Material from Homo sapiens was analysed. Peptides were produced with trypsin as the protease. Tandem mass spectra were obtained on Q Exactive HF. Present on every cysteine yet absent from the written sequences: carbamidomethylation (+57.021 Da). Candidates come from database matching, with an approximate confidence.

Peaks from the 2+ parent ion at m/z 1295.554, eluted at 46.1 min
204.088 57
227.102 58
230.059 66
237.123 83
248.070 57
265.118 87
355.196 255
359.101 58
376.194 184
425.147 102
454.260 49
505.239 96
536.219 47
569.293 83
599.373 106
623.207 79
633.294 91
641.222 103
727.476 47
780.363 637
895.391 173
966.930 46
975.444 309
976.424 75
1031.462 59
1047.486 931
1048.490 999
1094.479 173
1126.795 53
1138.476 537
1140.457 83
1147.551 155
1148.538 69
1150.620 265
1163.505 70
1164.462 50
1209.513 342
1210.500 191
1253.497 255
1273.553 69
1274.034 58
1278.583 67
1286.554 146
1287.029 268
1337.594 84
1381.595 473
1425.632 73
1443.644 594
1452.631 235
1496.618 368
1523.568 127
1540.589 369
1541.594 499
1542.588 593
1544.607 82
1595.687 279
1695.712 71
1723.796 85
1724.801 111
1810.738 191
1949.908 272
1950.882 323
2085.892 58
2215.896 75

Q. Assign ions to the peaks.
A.
227.102  int EP
230.059  int CS-H2O
237.123  a2
248.070  int CS
265.118  b2
355.196  int PEK
376.194  y3
425.147  b3
505.239  y4
569.293  int PEKVD
623.207  b5-H2O
633.294  y5
641.222  b5
780.363  y6
895.391  y7
966.930  y16-NH3^2+
975.444  y16^2+
1031.462  y17-NH3^2+
1094.479  b9
1138.476  y9
1163.505  y19^2+
1209.513  b10
1253.497  y10
1286.554  p-H2O^2+
1287.029  p-NH3^2+
1337.594  b11
1381.595  y11
1452.631  b12
1496.618  y12
1595.687  y13
1695.712  b14
1723.796  y14
1724.801  y14 13C
1810.738  b15
1949.908  y16
2085.892  b17

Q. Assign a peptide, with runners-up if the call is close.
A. TYCSEPEKVDKDNEDFQESNR (0.99)

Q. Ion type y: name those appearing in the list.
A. y3, y4, y5, y6, y7, y9, y10, y11, y12, y13, y14, y16 and y19.

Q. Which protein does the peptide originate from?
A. Ceruloplasmin (CP, P00450), residues 238 to 258.